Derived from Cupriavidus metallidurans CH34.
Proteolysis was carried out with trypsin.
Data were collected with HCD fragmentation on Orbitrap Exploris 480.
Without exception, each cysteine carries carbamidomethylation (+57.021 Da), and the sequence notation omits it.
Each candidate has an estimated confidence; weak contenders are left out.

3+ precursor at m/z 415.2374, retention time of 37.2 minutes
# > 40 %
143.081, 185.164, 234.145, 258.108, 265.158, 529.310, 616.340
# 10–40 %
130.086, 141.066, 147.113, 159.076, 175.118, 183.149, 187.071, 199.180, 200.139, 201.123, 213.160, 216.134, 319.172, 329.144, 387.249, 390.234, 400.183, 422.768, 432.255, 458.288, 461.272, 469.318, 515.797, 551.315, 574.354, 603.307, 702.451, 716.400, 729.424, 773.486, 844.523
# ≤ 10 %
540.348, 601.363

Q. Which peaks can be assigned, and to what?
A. y(1)-NH3 = 130.086, b(2) = 143.081, y(1) = 147.113, AD-CO internal = 159.076, AD internal = 187.071, AK internal = 200.139, y(2)-H2O = 216.134, y(2) = 234.145, AAD internal = 258.108, b(4) = 329.144, y(8)(2+) = 387.249, y(4) = 390.234, b(5) = 400.183, y(9)(2+) = 422.768, y(10)(2+) = 458.288, y(5) = 461.272, y(11)(2+) = 515.797, y(12)(2+) = 551.315, y(6) = 574.354, y(7) = 702.451, y(8) = 773.486, y(9) = 844.523

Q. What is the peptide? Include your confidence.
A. AAADAAAKIAGVSK
Confidence: 99%
Lower-ranked matches: nothing close

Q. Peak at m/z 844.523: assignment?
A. m/z: 844.523 | Ion: y(9) | Description: the last 9 residues (AAKIAGVSK), charge 1+

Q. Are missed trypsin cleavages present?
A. Missed cleavage count: 1; located after K8.

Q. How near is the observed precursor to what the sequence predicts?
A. Error in ppm: -2.3 (calculated m/z 415.2383).

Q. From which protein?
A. Electron transfer flavoprotein subunit alpha (etfA, Q1LQF2), residues 43 to 56.